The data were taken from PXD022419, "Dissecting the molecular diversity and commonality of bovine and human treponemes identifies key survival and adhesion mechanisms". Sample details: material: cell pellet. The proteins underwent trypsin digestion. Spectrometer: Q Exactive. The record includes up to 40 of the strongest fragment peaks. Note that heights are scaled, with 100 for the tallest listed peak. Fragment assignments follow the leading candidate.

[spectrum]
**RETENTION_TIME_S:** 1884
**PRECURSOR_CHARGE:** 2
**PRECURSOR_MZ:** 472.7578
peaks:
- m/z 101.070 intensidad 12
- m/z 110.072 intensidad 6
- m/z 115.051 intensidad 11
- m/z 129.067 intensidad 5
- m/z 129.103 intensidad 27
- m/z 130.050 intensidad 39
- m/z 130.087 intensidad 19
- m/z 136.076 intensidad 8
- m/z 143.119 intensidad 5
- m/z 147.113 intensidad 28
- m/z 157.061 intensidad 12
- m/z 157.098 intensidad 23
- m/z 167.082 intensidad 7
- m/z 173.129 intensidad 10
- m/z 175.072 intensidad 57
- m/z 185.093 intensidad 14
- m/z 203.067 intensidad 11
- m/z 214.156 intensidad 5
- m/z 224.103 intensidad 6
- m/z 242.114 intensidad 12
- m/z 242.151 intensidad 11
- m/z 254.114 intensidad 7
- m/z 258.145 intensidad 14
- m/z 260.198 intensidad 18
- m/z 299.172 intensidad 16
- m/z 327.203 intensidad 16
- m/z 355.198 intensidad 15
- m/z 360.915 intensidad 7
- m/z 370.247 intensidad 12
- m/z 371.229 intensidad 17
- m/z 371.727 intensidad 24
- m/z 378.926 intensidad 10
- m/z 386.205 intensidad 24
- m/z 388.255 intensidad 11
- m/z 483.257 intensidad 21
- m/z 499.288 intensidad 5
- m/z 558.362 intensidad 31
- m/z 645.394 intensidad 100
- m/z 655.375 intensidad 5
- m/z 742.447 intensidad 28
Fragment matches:
147.113  y1
260.198  y2
388.255  y3
558.362  y5
645.394  y6
742.447  y7
371.727  y7^2
203.067  b2
129.103  y1-18
130.087  y1-17
370.247  y3-18
371.229  y3-17
175.072  a2
157.098  int SP-28
167.082  int SP-18
185.093  int SP
214.156  int IQ-28
224.103  int PSG-18
242.114  int PSG
242.151  int IQ
258.145  int SGI
299.172  int GIQ
355.198  int PSGI
386.205  int SGIQ
483.257  int PSGIQ
101.070  immonium Q
Plausible peptides: {"DSPSGIQIK": 0.99}
Mods: none
Formula: C40H69N11O15
Monoisotopic mass: 943.4975 Da
Error: +3.8 ppm
Cleavages seen: 6 of 8
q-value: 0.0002
Order taken from the database: D1-S2, G5-I6